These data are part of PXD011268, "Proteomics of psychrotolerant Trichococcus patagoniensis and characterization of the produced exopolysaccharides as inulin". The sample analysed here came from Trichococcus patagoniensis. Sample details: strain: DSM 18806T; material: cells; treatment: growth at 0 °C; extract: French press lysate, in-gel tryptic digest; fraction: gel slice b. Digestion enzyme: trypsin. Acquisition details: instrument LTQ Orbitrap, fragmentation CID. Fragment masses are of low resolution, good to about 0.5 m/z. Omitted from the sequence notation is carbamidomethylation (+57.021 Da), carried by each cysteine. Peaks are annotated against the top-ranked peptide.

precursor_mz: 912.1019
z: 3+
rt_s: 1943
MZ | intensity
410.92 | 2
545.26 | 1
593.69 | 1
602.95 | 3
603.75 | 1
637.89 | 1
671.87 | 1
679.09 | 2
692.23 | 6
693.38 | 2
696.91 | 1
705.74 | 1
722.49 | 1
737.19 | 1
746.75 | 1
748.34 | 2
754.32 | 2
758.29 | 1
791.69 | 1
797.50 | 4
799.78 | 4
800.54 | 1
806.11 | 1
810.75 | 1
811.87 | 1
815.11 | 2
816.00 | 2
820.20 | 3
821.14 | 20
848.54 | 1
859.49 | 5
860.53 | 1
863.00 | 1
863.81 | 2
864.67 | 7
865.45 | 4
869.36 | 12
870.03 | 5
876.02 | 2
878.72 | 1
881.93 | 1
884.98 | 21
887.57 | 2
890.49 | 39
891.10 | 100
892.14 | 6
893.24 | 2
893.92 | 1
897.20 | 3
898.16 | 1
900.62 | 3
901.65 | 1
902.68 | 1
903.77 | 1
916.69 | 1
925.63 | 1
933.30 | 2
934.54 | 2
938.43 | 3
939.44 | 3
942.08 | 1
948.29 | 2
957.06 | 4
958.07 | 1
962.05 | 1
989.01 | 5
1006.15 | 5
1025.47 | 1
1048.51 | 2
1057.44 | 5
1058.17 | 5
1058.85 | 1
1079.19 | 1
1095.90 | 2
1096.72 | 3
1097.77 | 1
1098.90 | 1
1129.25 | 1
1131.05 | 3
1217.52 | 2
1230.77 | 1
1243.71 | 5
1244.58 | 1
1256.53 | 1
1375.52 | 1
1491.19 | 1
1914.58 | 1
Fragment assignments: 692.23 y5, 933.30 y7 +LK, 1096.72 y8 +Y, 1243.71 y9 +F, 938.43 y15(2+), 989.01 y16(2+) +T, 1057.44 y17(2+) +H, 1131.05 y18(2+) +M[+15.9949], 797.50 y19(3+) +E, 821.14 y20(3+) +A, 1006.15 b9, 602.95 b11(2+) +PT, 693.38 y5 isotope, 1097.77 y8 isotope, 1244.58 y9 isotope
Best hit: TGDAEM[+15.9949]HTM[+15.9949]PTSTVFYLKFNQQR
Confidence: very strong
Modifications: oxidation on M6 and oxidation on M9; Elemental formula: C118H180N32O39S2; Mass error: +11.4 ppm; Bonds covered: 12 of 22; Protein: Oligopeptide transport system substrate-binding protein (C8U37_10833, A0A2T5IKW5); Position in protein: 288-310; Neutral mass: 2733.284 Da; Stretches of unproven order: T1-D3, P10-T11, S12-V14, L17-K18, F19-R23